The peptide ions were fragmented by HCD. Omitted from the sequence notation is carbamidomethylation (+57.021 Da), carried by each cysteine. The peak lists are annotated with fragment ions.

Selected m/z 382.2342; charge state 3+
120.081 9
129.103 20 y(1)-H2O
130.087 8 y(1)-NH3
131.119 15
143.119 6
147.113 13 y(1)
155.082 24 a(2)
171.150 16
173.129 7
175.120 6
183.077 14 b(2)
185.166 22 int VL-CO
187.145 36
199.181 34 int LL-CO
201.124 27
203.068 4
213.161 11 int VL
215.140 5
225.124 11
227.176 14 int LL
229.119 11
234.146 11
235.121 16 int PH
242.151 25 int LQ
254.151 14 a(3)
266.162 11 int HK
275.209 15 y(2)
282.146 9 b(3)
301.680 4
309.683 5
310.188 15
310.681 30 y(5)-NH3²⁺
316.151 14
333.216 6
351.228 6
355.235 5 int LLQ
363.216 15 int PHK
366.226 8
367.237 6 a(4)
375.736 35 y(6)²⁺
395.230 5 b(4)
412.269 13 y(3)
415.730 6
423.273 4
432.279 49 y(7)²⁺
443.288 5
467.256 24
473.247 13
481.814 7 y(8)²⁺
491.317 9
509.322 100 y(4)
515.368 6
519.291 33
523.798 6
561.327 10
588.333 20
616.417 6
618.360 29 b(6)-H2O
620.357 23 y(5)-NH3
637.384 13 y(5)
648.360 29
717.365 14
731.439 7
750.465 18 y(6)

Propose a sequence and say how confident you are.
(pyro)-QAVLLQPHKK (firm, 99%)